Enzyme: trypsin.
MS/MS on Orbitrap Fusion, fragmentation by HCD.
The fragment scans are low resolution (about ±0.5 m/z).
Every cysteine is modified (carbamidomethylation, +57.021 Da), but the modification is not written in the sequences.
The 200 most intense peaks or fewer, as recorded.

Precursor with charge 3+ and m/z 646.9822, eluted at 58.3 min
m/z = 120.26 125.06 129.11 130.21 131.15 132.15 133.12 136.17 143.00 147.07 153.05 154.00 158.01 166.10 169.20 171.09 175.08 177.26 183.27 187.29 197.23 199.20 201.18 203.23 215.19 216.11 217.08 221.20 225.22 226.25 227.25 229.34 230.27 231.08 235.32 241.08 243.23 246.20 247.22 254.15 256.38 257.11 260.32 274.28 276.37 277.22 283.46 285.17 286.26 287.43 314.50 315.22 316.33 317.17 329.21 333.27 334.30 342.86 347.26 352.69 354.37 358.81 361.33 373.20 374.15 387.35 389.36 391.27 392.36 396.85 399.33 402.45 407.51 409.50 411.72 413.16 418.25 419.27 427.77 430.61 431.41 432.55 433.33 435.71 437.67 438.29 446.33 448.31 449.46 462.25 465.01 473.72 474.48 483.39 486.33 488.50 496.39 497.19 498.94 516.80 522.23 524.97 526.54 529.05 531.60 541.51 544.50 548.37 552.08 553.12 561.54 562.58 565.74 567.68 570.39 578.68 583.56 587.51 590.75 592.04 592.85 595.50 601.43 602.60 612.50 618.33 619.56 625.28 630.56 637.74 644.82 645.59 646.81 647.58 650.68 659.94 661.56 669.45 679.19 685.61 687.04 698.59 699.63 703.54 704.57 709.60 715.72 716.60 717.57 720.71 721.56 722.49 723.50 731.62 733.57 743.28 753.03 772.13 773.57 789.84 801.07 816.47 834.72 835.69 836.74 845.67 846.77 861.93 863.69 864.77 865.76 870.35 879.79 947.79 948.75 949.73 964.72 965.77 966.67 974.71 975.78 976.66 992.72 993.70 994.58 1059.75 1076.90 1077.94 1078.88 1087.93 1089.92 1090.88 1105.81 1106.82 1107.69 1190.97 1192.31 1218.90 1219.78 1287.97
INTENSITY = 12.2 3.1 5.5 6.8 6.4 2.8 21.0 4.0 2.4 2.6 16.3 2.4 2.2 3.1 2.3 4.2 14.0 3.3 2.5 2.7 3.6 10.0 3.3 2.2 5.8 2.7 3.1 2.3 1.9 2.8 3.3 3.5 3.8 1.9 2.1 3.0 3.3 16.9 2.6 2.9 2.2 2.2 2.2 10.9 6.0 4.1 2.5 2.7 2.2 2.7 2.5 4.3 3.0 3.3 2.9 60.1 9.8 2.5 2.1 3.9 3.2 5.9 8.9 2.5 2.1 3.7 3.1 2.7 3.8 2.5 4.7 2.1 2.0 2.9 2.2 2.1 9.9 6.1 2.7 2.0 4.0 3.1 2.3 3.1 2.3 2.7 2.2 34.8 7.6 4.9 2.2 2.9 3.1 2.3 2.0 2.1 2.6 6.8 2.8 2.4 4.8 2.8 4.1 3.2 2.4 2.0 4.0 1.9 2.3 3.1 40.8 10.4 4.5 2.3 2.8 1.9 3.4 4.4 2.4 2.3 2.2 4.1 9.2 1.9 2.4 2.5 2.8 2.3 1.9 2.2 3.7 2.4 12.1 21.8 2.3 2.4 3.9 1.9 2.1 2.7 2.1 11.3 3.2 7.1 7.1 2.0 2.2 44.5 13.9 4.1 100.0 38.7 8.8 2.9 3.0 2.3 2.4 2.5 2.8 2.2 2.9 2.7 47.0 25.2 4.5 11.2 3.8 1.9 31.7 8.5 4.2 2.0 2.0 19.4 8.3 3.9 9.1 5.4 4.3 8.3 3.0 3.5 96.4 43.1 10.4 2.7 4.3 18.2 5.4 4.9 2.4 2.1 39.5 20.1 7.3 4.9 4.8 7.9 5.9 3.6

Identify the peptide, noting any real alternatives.
ELRSDDFELLCLDGTR [99%]

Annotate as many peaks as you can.
120.26 (Imm-F), 333.27 (y3), 361.33 (y6^2), 448.31 (y4), 449.46 (y4 isotope), 561.54 (y5), 562.58 (y5 isotope), 698.59 (b6-H2O), 716.60 (b6), 717.57 (b6 isotope), 721.56 (y6), 722.49 (y6 isotope), 834.72 (y7), 845.67 (b7-H2O), 846.77 (b7-H2O isotope), 863.69 (b7), 864.77 (b7 isotope), 947.79 (y8), 948.75 (y8 isotope), 964.72 (a8), 974.71 (b8-H2O), 975.78 (b8-H2O isotope), 992.72 (b8), 993.70 (b8 isotope), 1105.81 (b9), 1106.82 (b9 isotope), 1218.90 (b10), 1219.78 (b10 isotope)